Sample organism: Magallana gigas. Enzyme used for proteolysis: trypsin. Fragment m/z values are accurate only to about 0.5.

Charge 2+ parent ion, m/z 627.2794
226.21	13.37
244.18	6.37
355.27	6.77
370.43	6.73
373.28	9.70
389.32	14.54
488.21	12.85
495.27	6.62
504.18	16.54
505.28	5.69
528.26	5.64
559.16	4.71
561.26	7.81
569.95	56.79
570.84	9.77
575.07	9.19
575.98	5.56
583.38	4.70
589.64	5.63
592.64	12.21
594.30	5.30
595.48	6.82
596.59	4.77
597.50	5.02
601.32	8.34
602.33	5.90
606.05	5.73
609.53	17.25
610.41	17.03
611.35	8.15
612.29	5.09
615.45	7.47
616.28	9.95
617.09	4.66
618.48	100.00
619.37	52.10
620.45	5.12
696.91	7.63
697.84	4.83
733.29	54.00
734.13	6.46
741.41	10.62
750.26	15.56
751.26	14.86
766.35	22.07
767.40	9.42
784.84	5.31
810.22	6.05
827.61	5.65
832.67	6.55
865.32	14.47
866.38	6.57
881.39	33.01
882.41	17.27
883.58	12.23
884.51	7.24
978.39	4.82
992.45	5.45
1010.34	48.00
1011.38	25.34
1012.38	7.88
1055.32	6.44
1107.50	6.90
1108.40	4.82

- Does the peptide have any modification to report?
  No reportable modification.

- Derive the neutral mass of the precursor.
  M = (m/z − 1.00728) × 2 = 1252.544 Da.

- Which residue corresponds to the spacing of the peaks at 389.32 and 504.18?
  It works out to 114.86, which fits aspartate (D) (residue mass 115.03).

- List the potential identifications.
  DKEDFDDIEK (confidence 99%)

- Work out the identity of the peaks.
  b2-H2O = 226.21; b2 = 244.18; b3-H2O = 355.27; b3 = 373.28; y3 = 389.32; b4 = 488.21; y4 = 504.18; y4 isotope = 505.28; y9(2+) = 569.95; y5-H2O = 601.32; precursor-H2O(2+) = 618.48; b6-NH3 = 733.29; b6-NH3 isotope = 734.13; b6 = 750.26; y6 = 766.35; y6 isotope = 767.40; b7 = 865.32; b7 isotope = 866.38; y7 = 881.39; y7 isotope = 882.41; b8 = 978.39; y8-H2O = 992.45; y8 = 1010.34; y8 isotope = 1011.38; b9 = 1107.50; b9 isotope = 1108.40

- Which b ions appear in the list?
  b2, b3, b4, b6, b7, b8 and b9.

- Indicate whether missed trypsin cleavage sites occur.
  1; cleavage was missed after K2.